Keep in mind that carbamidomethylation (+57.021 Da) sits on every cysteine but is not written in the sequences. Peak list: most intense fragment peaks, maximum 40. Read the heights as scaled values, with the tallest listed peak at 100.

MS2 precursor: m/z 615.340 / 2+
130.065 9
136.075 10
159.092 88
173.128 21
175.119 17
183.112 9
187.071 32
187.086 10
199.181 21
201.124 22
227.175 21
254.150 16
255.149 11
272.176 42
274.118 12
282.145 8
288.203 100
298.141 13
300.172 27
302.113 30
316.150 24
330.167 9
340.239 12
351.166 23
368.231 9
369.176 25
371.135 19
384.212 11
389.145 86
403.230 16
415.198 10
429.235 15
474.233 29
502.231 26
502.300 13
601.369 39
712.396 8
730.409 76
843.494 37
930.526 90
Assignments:
175.119: y1 +R
288.203: y2 +L
403.230: y3 +D
502.300: y4 +V
601.369: y5 +V
730.409: y6 +E
843.494: y7 +L
930.526: y8 +S
187.071: b2 +EG
712.396: y6-H2O
282.145: b3-H2O
369.176: b4-H2O
173.128: internal IS-CO
183.112: internal IS-H2O
201.124: internal IS
330.167: internal SLE
429.235: internal SLEV
What it could be:
#1 EGISLEVVDLR (almost certain)
PTMs: none
Formula: C53H92N14O19
Cleavages seen: 9 of 10
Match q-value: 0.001
Residues whose order the peaks leave open: E1-G2

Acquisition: Cleavage enzyme: trypsin. Instrument: Q Exactive HF; fragmentation: HCD.